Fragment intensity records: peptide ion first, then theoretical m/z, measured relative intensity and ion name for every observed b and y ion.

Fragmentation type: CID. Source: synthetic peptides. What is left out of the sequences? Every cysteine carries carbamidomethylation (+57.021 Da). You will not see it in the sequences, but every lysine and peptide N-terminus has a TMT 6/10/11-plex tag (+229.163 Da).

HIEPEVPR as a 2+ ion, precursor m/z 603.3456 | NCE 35
175.119  60 [y1]
272.172  140 [y2]
353.708  40 [b4^2+]
367.229  529 [b1]
371.240  909 [y3]
418.229  70 [b5^2+]
467.763  40 [b6^2+]
480.313  430 [b2]
500.283  20 [y4]
516.290  20 [b7^2+]
597.336  999 [y5]
609.356  689 [b3]
706.409  20 [b4]
726.378  310 [y6]
835.451  819 [b5]
839.462  649 [y7]
934.520  370 [b6]
1031.572  70 [b7]

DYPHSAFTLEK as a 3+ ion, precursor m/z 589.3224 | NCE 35
309.705  10 [y3^2+]
345.197  130 [b1]
371.690  340 [b4^2+]
376.276  480 [y1]
415.206  380 [b5^2+]
433.763  30 [y5^2+]
450.724  529 [b6^2+]
505.318  999 [y2]
508.260  310 [b2]
512.797  20 [y7^2+]
524.258  599 [b7^2+]
574.782  400 [b8^2+]
581.327  90 [y8^2+]
605.313  80 [b3]
618.402  599 [y3]
631.324  210 [b9^2+]
695.846  390 [b10^2+]
711.385  40 [y10^2+]
719.450  649 [y4]
742.372  170 [b4]
829.404  10 [b5]
866.518  320 [y5]
900.441  30 [b6]
937.556  90 [y6]
1024.588  90 [y7]

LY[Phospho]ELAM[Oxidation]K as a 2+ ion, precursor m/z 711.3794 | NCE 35
343.254  350 [b1]
376.276  699 [y1]
523.311  430 [y2]
540.256  40 [y6^2+]
586.284  280 [b2]
594.348  320 [y3]
715.327  220 [b3]
828.411  589 [b4]
836.475  140 [y5]
899.448  999 [b5]
1046.483  340 [b6]
1079.505  290 [y6]

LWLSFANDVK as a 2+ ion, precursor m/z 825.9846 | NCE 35
343.254  260 [b1]
376.276  220 [y1]
388.229  130 [y5^2+]
475.344  799 [y2]
529.334  450 [b2]
590.371  60 [y3]
642.418  390 [b3]
704.414  110 [y4]
729.450  170 [b4]
775.451  200 [y5]
876.518  130 [b5]
922.520  190 [y6]
947.555  100 [b6]
1009.552  440 [y7]
1061.598  60 [b7]
1122.636  420 [y8]
1176.625  999 [b8]
1275.693  130 [b9]
1308.715  260 [y9]

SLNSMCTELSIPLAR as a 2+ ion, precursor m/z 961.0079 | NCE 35
317.202  190 [b1]
359.240  38 [y3]
430.286  228 [b2]
456.293  999 [y4]
500.295  13 [y9^2+]
544.329  392 [b3]
569.377  202 [y5]
580.311  13 [y10^2+]
631.361  354 [b4]
645.831  13 [y11^2+]
656.409  379 [y6]
689.347  25 [y12^2+]
746.368  51 [y13^2+]
762.402  379 [b5]
769.493  847 [y7]
802.910  51 [y14^2+]
898.536  278 [y8]
922.432  329 [b6]
999.583  266 [y9]
1023.480  164 [b7]
1152.523  696 [b8]
1159.614  455 [y10]
1265.607  392 [b9]
1290.654  316 [y11]
1352.639  480 [b10]
1377.687  405 [y12]
1465.723  354 [b11]
1491.729  468 [y13]
1562.776  38 [b12]
1604.813  253 [y14]
1675.860  89 [b13]
1746.897  202 [b14]

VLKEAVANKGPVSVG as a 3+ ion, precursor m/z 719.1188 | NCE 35
329.239  91 [b1]
400.294  151 [b3^2+]
442.323  61 [b2]
458.261  61 [y5]
464.815  666 [b4^2+]
500.334  999 [b5^2+]
515.282  91 [y6]
549.868  999 [b6^2+]
585.387  605 [b7^2+]
642.408  454 [b8^2+]
678.888  212 [y12^2+]
799.581  30 [b3]
821.037  605 [b9^2+]
849.548  424 [b10^2+]
857.517  151 [y13^2+]
872.540  182 [y7]
898.074  30 [b11^2+]
914.059  363 [y14^2+]
928.623  30 [b4]
947.608  212 [b12^2+]
986.583  242 [y8]
991.124  242 [b13^2+]
999.660  787 [b5]
1057.620  333 [y9]
1098.729  121 [b6]
1156.689  121 [y10]
1169.766  61 [b7]
1227.726  91 [y11]
1283.809  61 [b8]

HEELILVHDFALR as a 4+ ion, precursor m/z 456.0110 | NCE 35
175.119  40 [y1]
184.118  50 [b1^2+]
248.639  170 [b2^2+]
253.658  30 [y4^2+]
288.203  40 [y2]
313.161  669 [b3^2+]
359.240  110 [y3]
361.882  50 [y9^3+]
367.229  559 [b1]
369.703  539 [b4^2+]
379.701  559 [y6^2+]
399.577  30 [y10^3+]
400.903  450 [b8^3+]
426.245  360 [b5^2+]
429.235  320 [y7^2+]
439.245  759 [b9^3+]
482.787  529 [b6^2+]
485.777  999 [y8^2+]
496.272  110 [b2]
506.309  390 [y4]
511.947  20 [b11^3+]
532.321  50 [b7^2+]
542.319  809 [y9^2+]
598.861  659 [y10^2+]
600.851  20 [b8^2+]
621.336  639 [y5]
625.314  240 [b3]
658.364  10 [b9^2+]
663.382  180 [y11^2+]
727.904  40 [y12^2+]
731.898  20 [b10^2+]
738.398  150 [b4]
758.394  150 [y6]
767.417  70 [b11^2+]
851.482  80 [b5]
857.463  50 [y7]
964.567  50 [b6]
970.547  30 [y8]

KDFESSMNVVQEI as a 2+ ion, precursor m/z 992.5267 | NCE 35
389.203  10 [y3]
576.819  40 [b6^2+]
587.340  30 [y5]
642.339  80 [b7^2+]
701.383  20 [y6]
702.455  190 [b2]
748.895  999 [b9^2+]
798.429  490 [b10^2+]
849.523  30 [b3]
862.458  789 [b11^2+]
919.455  40 [y8]
926.979  879 [b12^2+]
1065.598  30 [b5]
1152.630  30 [b6]
1282.598  20 [y11]
1283.671  70 [b7]
1397.625  70 [y12]
1496.782  160 [b9]
1595.850  180 [b10]

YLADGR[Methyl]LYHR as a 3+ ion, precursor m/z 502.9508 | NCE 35
175.119  30 [y1]
393.234  10 [b1]
408.235  999 [y6^2+]
475.241  10 [y3]
588.325  20 [y4]
598.337  10 [b8^2+]
666.867  120 [b9^2+]
692.382  400 [b4]

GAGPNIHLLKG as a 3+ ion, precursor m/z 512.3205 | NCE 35
398.766  230 [y5^2+]
415.250  30 [b3]
433.297  260 [y2]
438.748  999 [b7^2+]
455.308  20 [y6^2+]
495.290  380 [b8^2+]
546.381  639 [y3]
551.832  120 [b9^2+]
624.885  20 [y10^2+]
626.346  190 [b5]
659.465  460 [y4]
739.430  450 [b6]
796.524  70 [y5]

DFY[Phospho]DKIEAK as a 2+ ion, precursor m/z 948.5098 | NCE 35
345.197  140 [b1]
376.276  140 [y1]
447.313  270 [y2]
492.266  50 [b2]
523.852  200 [y5^2+]
576.355  120 [y3]
689.440  80 [y4]
725.357  80 [b7^2+]
735.295  50 [b3]
760.876  60 [b8^2+]
776.415  749 [y8^2+]
850.322  959 [b4]
1046.697  999 [y5]
1161.724  40 [y6]
1207.580  50 [b5]
1320.664  140 [b6]
1404.754  30 [y7]
1449.707  230 [b7]
1520.744  130 [b8]
1551.822  160 [y8]